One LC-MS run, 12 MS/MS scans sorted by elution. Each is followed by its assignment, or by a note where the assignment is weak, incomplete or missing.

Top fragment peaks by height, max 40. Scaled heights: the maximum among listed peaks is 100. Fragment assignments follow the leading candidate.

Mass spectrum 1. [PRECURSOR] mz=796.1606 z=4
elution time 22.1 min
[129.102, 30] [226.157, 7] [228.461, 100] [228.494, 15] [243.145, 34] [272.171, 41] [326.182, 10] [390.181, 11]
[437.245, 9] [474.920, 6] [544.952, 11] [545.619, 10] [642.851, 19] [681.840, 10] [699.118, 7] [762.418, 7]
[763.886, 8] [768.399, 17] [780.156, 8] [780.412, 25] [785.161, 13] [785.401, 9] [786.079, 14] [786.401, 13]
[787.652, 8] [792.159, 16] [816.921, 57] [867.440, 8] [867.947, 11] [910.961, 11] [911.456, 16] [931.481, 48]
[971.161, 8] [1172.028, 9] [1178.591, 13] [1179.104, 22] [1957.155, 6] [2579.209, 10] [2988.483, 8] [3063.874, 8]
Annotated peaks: b_3 (243.145) | y_2 (272.171) | b_4-CH4SO (326.182) | b_4 (390.181) | y_16+++ (544.952) | y_12++ (642.851) | b_9-CH4SO (762.418) | y_15++ (768.399) | p-CH4SO++++ (780.156) | p-CH4SO++++ isotope (780.412) | y_25+++ (786.079) | y_16++ (816.921) | y_17++ (867.440) | y_17++ isotope (867.947) | y_18++ (910.961) | y_18++ isotope (911.456) | y_30+++ (931.481) | y_25++ (1178.591)
Best hit: GGKM(ox)PGGPKPGGGPGLSTPGGHPKPPHRGGGEPR
Confidence: good, 90%
Elemental formula: C136H217N47O40S | Intensity explained: 52% | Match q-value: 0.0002

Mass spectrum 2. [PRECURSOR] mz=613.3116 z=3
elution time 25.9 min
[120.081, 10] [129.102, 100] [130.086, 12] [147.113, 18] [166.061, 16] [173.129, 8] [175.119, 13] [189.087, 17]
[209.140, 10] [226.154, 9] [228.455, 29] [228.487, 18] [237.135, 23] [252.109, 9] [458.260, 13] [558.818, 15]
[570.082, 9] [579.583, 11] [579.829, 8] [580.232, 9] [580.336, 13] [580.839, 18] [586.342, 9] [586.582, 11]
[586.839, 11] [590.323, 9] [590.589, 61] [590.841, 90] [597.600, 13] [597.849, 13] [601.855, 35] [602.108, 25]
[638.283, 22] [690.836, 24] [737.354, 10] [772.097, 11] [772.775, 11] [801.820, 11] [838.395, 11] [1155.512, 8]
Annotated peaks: y_1-H2O (129.102) | y_1-NH3 (130.086) | y_1 (147.113) | a_2 (189.087) | b_4 (458.260) | y_6 (638.283) | y_13++ (690.836) | y_7 (737.354) | y_8 (838.395) | y_11 (1155.512)
Best hit: SEKIPKESTTVTCTGEK
Confidence: good, 90%
Elemental formula: C76H132N20O30S | Intensity explained: 30% | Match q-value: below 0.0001

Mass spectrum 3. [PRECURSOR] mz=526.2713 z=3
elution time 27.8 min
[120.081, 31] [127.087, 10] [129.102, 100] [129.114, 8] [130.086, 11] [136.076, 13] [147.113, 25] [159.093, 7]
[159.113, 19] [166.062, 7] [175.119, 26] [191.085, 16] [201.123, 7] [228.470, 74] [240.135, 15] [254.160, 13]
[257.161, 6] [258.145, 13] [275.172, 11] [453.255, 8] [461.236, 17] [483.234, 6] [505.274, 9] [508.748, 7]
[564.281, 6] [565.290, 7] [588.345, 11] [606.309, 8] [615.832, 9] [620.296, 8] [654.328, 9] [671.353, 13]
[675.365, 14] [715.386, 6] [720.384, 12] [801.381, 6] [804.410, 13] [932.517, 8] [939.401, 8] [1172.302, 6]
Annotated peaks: y_1-H2O (129.102) | y_1-NH3 (130.086) | y_1 (147.113) | a_2 (191.085) | y_2-H2O (257.161) | y_2-NH3 (258.145) | y_2 (275.172) | y_4 (461.236) | y_11++ (615.832) | y_12-NH3++ (671.353) | y_6 (675.365) | y_13++ (715.386) | y_7 (804.410)
Best hit: M(ox)AQGQLKETLGEQK
Confidence: firm, 99%
Elemental formula: C65H113N19O24S | Intensity explained: 42% | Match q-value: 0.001

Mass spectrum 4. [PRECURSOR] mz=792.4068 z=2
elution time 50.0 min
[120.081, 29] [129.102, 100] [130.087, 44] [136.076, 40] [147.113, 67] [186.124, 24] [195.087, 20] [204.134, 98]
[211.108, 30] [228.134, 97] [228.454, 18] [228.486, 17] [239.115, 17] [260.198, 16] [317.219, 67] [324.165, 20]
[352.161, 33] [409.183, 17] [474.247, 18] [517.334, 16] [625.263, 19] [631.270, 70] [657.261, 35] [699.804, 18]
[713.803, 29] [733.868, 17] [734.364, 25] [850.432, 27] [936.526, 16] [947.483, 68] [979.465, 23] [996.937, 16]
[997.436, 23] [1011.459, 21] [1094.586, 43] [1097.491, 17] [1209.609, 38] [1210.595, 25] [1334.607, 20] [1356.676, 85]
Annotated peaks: Imm-F (120.081) | y_1-H2O (129.102) | y_1-NH3 (130.087) | y_1 (147.113) | b_2-NH3 (211.108) | b_2 (228.134) | y_2 (260.198) | y_4 (517.334) | b_6-NH3 (631.270) | y_13-H2O++ (733.868) | y_13-NH3++ (734.364) | y_8 (936.526) | y_10 (1094.586) | y_11 (1209.609) | y_12 (1356.676)
Best hit: VQFDGTNSAFKELK
Confidence: firm, 99%
Elemental formula: C71H110N18O23 | Intensity explained: 49% | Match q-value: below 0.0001

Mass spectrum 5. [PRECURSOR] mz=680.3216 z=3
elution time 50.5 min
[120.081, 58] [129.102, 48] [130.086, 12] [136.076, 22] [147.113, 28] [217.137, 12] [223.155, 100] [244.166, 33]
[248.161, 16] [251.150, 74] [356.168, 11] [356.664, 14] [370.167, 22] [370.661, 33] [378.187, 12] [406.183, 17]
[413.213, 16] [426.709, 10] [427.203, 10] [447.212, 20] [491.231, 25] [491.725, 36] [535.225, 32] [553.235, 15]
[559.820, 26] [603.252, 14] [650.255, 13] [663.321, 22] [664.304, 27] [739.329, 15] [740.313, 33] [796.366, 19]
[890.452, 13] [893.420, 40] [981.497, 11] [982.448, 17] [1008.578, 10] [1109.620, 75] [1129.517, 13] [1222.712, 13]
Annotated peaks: Imm-F (120.081) | y_1-H2O (129.102) | y_1-NH3 (130.086) | y_1 (147.113) | HL-CO internal (223.155) | y_2 (244.166) | HL internal (251.150) | b_7-H2O++ (370.167) | b_7-NH3++ (370.661) | b_8-H2O++ (426.709) | b_8-NH3++ (427.203) | y_8++ (447.212) | b_5 (491.231) | b_9-NH3++ (491.725) | b_6-NH3 (603.252) | b_7-H2O (739.329) | b_7-NH3 (740.313) | y_7 (796.366) | y_8 (893.420) | b_9-NH3 (982.448) | b_10-NH3 (1129.517)
Best hit: QPGHAEHLEFPSCSFQPK
Confidence: good, 90%
Elemental formula: C91H131N25O27S | Intensity explained: 64% | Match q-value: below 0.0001

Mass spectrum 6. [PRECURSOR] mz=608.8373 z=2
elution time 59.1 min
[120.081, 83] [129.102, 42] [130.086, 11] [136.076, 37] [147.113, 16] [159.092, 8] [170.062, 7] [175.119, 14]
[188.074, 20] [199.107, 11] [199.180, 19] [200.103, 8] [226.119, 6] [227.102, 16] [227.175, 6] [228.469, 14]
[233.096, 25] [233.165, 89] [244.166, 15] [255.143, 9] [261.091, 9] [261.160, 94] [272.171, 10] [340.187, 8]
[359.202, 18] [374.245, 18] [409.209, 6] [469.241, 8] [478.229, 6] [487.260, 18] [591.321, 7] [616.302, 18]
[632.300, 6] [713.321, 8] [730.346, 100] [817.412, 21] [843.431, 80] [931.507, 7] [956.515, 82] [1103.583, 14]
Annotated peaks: Imm-F (120.081) | y_1 (175.119) | LI-CO internal (199.180) | LI internal (227.175) | a_2 (233.165) | y_2-NH3 (255.143) | b_2 (261.160) | y_2 (272.171) | y_3 (359.202) | b_3 (374.245) | y_4 (487.260) | y_5 (616.302) | y_6-NH3 (713.321) | y_6 (730.346) | y_7 (843.431) | y_8 (956.515) | y_9 (1103.583)
Best hit: LFLINEQSPR
Confidence: firm, 99%
Elemental formula: C55H89N15O16 | Intensity explained: 68% | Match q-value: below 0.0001

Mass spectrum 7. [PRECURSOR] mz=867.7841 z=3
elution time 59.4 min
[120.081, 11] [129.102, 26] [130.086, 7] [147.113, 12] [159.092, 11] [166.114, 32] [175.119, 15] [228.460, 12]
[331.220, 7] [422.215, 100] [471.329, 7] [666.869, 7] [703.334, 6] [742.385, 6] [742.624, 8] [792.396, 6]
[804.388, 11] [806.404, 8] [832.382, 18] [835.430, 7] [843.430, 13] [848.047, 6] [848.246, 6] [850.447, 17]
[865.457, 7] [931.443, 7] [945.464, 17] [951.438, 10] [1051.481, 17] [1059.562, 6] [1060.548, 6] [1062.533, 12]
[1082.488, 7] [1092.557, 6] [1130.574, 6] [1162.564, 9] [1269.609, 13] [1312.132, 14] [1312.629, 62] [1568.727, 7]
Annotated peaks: Imm-F (120.081) | y_1-H2O (129.102) | y_1-NH3 (130.086) | y_1 (147.113) | y_11++ (666.869) | y_7 (865.457) | b_11 (1269.609)
Best hit: ERLPTTAQQEDPEKIQVQLCFK
Confidence: tentative, 60%

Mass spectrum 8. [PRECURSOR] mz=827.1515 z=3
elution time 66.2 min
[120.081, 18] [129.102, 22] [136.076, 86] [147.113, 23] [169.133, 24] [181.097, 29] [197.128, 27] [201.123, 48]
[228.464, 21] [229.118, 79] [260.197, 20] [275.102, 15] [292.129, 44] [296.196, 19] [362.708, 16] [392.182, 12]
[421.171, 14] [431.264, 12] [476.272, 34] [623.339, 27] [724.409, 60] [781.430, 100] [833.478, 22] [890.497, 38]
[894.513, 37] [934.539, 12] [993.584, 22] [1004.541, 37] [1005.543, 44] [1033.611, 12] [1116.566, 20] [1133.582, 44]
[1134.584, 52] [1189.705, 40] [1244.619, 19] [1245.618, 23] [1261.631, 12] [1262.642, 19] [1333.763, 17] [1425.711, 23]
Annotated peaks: PVV internal (296.196) | y_7++ (362.708) | y_7 (724.409) | y_8 (781.430) | y_9 (894.513) | b_10 (934.539) | y_10 (993.584) | b_11 (1033.611) | y_12 (1189.705) | y_14 (1333.763)
Best hit: ATPTKAPAPVVLGSPVVLGPPVGQAR
Confidence: good, 90%
Elemental formula: C113H191N31O31 | Intensity explained: 27% | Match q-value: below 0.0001

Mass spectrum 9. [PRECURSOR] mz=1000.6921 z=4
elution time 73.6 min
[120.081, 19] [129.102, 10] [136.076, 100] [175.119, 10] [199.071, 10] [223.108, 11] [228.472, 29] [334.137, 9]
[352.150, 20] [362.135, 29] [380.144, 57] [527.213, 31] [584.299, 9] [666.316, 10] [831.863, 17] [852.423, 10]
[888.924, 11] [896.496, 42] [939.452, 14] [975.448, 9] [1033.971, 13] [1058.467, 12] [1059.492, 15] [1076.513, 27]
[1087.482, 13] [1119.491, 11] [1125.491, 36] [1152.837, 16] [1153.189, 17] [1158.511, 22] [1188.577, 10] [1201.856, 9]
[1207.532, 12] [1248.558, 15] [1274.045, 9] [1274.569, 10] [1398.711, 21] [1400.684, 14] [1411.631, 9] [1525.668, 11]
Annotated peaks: Imm-F (120.081) | Imm-Y (136.076) | y_1 (175.119) | b_2-H2O (199.071) | a_3 (352.150) | b_3-H2O (362.135) | b_3 (380.144) | b_4 (527.213) | y_5 (666.316) | y_14++ (831.863) | y_7 (852.423) | y_8 (939.452) | y_17++ (1033.971) | y_27+++ (1058.467) | y_9-NH3 (1059.492) | y_9 (1076.513) | y_28+++ (1087.482) | y_29+++ (1125.491) | y_30+++ (1158.511) | y_31+++ (1207.532) | y_11 (1248.558) | y_22++ (1274.045) | y_12 (1411.631) | y_13 (1525.668)
Best hit: (ac)-SSYFVNSFCGRYPNGPDYQLHNYGDHSSVSEQFR
Confidence: good, 90%
Elemental formula: C177H243N49O57S | Intensity explained: 69% | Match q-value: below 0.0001

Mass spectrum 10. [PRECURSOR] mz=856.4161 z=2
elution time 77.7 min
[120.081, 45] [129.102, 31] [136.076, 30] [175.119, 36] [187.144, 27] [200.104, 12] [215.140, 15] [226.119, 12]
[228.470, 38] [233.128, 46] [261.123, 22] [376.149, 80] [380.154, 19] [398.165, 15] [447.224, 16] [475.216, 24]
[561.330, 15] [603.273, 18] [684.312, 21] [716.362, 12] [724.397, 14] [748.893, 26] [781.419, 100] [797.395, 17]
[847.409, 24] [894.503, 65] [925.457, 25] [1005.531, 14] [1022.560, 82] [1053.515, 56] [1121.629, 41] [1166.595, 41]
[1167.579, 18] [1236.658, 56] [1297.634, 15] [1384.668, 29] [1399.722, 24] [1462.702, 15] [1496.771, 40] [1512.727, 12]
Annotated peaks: Imm-Y (136.076) | y_1 (175.119) | b_2 (200.104) | b_4-NH3 (398.165) | y_6 (684.312) | y_7 (797.395) | p-H2O++ (847.409) | y_8 (925.457) | y_9 (1053.515) | y_10 (1166.595) | y_11 (1297.634) | y_12 (1384.668) | y_13 (1512.727)
Best hit: QAQSMIQQLATYCAR
Confidence: firm, 99%
Elemental formula: C71H118N22O23S2 | Intensity explained: 27% | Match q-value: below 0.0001
Probably mixed in: ITPYDVQLGYSVLSR, charge 2, m/z 855.96; its peaks: b_2 (215.140) | y_6 (724.397) | y_7 (781.419) | y_8 (894.503) | y_9 (1022.560) | y_10 (1121.629) | y_11 (1236.658) | y_12 (1399.722) | y_13 (1496.771)

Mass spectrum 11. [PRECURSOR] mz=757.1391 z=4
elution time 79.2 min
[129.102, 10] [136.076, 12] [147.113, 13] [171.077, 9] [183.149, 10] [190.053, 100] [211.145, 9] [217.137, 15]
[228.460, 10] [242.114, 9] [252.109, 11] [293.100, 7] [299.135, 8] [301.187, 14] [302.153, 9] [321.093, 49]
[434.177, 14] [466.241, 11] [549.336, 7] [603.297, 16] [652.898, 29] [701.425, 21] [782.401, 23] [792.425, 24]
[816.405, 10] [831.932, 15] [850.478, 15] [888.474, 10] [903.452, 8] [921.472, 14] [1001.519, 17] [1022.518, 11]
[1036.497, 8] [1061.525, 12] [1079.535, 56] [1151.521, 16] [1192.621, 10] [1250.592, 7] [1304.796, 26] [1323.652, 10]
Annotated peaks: Imm-Y (136.076) | b_2 (252.109) | y_5++ (302.153) | b_4 (466.241) | y_5 (603.297) | b_13++ (782.401) | y_7 (816.405) | b_14++ (831.932) | b_15++ (888.474) | y_9 (1036.497) | y_10 (1151.521) | y_11 (1250.592)
Best hit: HNITLLWDREVADVLVDGYNVHYGAR
Confidence: good, 90%
Elemental formula: C136H205N39O40 | Intensity explained: 22% | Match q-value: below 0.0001

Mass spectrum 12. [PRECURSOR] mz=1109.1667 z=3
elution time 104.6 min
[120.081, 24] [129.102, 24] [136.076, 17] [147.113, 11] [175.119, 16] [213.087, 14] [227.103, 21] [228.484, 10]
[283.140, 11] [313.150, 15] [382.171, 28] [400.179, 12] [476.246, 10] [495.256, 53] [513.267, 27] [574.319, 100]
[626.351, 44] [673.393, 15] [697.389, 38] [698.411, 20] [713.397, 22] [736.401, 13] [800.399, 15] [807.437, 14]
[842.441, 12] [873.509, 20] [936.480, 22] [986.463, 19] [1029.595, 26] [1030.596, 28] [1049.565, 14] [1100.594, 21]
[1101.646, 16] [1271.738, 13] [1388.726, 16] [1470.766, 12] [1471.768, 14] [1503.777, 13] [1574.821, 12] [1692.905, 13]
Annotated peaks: Imm-F (120.081) | y_1-H2O (129.102) | y_1 (147.113) | y_4 (476.246) | y_6 (736.401) | y_7 (807.437) | y_8 (936.480) | y_9 (1049.565)
Best hit: GFTDADNTWEPEENLDCPELIEAFLNSQK
Confidence: good, 90%
Elemental formula: C145H213N35O53S | Intensity explained: 16% | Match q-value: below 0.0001

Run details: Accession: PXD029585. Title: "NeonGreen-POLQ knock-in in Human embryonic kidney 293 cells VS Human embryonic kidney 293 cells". The specimen is from Homo sapiens. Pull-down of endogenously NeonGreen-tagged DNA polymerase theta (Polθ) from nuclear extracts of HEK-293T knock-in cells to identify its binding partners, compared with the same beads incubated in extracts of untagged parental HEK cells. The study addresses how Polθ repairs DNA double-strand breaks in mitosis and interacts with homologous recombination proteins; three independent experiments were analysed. Conditions of this sample: strain: HEK-293T; material: nuclear extract; extract: mNeonGreen-Trap immunoprecipitation. The peptides come from proteins digested with trypsin. Recorded with HCD fragmentation (instrument: Orbitrap Exploris 480).